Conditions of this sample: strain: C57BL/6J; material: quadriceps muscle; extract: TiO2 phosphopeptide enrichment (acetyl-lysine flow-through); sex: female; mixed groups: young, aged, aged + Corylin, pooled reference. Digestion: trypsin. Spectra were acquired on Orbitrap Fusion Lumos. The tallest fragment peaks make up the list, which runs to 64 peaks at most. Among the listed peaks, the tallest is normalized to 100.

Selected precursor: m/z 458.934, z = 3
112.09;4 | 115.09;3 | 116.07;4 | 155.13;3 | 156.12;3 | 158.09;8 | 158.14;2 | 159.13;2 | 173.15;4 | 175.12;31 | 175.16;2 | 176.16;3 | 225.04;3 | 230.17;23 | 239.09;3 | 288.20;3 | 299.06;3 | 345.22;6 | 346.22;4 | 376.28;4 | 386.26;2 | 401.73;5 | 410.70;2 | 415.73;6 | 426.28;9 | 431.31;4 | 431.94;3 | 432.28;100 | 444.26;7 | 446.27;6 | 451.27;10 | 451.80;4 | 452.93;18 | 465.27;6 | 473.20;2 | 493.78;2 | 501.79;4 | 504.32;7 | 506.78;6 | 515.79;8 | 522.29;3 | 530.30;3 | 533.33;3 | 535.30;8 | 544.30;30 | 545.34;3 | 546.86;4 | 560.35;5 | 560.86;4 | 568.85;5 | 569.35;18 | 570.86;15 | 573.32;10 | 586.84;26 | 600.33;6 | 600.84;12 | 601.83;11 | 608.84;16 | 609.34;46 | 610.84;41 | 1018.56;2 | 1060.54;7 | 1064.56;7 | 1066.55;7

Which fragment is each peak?
175.12: y1+ +R; 288.20: y2+ +L; 345.22: y3+ +G; 446.27: y4+ +T; 545.34: y5+ +V; 451.80: y6++ +K[TMT6plex]; 473.20: b1+ +[TMT6plex]-Y[Phospho]; 415.73: b2++ +K[TMT6plex]; 465.27: b3++ +V; 515.79: b4++ +T; 544.30: b5++ +G; 600.84: b6++ +L; 158.09: y1-NH3+; 506.78: b4-H2O++; 535.30: b5-H2O++; 426.28: parent-H3PO4+++; 452.93: parent-H2O+++; 112.09: R-NH3 immonium; 230.17: tag ion

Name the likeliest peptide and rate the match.
[TMT6plex]-Y[Phospho]K[TMT6plex]VTGLR
Match probability: 99%

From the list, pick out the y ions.
y1, y2, y3, y4, y5 and y6.